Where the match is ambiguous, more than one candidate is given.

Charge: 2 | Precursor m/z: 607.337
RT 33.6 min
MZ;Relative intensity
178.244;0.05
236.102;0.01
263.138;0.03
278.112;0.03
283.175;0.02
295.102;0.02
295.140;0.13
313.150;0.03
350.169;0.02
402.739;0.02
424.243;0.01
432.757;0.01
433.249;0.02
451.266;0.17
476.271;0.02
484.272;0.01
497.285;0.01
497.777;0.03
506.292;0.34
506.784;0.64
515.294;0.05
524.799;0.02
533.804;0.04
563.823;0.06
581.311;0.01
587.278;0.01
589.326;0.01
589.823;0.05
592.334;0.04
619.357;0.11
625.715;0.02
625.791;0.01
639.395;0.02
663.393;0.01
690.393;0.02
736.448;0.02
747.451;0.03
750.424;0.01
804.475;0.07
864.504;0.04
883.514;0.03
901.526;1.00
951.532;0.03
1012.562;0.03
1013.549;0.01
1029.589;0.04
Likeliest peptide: SPQPGKLRSPF
Posterior probability: 99%
PTMs: none; Molecular formula: C55H88N16O15; Share of listed intensity explained: 88%; Bonds covered: 9 of 10; Source protein: Drebrin-like protein (DBNL, Q9UJU6); Protein positions: 275-285; Organism: Homo sapiens
Peak identities:
263.138: y2+ +PF
350.169: y3+ +S
619.357: y5+ +LR
747.451: y6+ +K
804.475: y7+ +G
402.739: y7++
901.526: y8+ +P
451.266: y8++
1029.589: y9+ +Q
515.294: y9++
563.823: y10++ +P
313.150: b3+ +SPQ
864.504: b8+
432.757: b8++
951.532: b9+ +S
476.271: b9++
524.799: b10++ +P
883.514: y8-H2O+
1012.562: y9-NH3+
506.292: y9-H2O++
506.784: y9-NH3++
295.140: b3-H2O+
690.393: b7-H2O+
424.243: b8-NH3++
283.175: internal PGK
639.395: internal PGKLRS

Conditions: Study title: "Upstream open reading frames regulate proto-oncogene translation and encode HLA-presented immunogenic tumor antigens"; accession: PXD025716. Origin (species): Homo sapiens. HLA class I immunoaffinity purification with pan-HLA antibody W6/32 from CD34-enriched progenitor cells; peptides separated on 25 cm PepMap nano-LC column, 90 min gradient, Orbitrap Fusion Lumos, data-dependent top-speed CID, m/z 400–650. Recorded for this sample: material: CD34-enriched hematopoietic progenitor cells from mobilized blood; clinical group: benign (no hematological malignancy); extract: HLA class I peptides (W6/32 immunoaffinity); method: nano-LC-MS/MS, Orbitrap Fusion Lumos, CID, positive. Proteolytic digestion was not part of the sample preparation. Method used for fragmentation: CID.